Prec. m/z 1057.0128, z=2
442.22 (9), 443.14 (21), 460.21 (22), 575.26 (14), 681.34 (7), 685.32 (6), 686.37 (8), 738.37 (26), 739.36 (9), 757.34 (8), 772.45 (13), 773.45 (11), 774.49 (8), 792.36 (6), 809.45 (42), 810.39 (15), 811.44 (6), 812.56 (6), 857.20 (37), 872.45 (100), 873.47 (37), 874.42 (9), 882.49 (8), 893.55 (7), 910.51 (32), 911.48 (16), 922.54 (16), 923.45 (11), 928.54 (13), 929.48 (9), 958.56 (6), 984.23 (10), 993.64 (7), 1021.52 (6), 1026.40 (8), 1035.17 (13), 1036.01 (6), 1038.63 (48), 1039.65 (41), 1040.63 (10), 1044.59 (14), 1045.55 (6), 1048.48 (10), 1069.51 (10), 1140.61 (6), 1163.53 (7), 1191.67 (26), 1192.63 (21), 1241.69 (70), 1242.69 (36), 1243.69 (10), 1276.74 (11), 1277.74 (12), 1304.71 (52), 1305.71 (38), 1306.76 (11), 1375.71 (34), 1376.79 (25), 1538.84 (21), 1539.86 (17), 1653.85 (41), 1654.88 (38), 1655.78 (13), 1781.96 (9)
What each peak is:
460.21  y4+
575.26  y5+
738.37  y6+
809.45  y7+
922.54  y8+
1069.51  y9+
1140.61  y10+
1241.69  y11+
857.20  y15++
686.37  b6+
757.34  b7+
872.45  b8+
1044.59  b10+
1191.67  b11+
1304.71  b12+
1375.71  b13+
1538.84  b14+
1653.85  b15+
1781.96  b16+
984.23  b18++
442.22  y4-H2O+
792.36  y7-NH3+
882.49  b16-H2O++
1163.53  a11+
1276.74  a12+
810.39  y7+ isotope
873.47  b8+ isotope
923.45  y8+ isotope
1045.55  b10+ isotope
1192.63  b11+ isotope
1242.69  y11+ isotope
1305.71  b12+ isotope
1376.79  b13+ isotope
1539.86  b14+ isotope
1654.88  b15+ isotope
Rank 1: IATDREADTAFIAYDQGQK
Reliability: 99%
Alternative assignments: none
Chemical formula: C91H141N25O33 | Theoretical neutral mass: 2112.0124 Da | Error: -0.6 ppm | Matched intensity: 69% | Backbone bonds with an ion: 13 of 18 | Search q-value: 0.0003 | From protein: Imidazolonepropionase-like amidohydrolase (HNR31_002376, A0A7W0BYD6) | Organism: Thermaerobacillus caldiproteolyticus | Neutral mass: 2112.011 Da

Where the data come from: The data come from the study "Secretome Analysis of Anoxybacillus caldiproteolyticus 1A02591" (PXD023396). Origin (species): Thermaerobacillus caldiproteolyticus. Sample conditions: strain: 1A02591; material: culture supernatant (secretome); medium: casein medium (0.3% casein, 0.2% yeast extract, artificial seawater, pH 7.5); time: 12 h growth at 55°C; extract: TCA/acetone precipitated proteins, trypsin digest; genome: JAEILW000000000. Enzymatic digestion was performed using trypsin. Instrument: LTQ Orbitrap Elite; fragmentation: CID. MS2 resolution: low (0.5 m/z tolerance).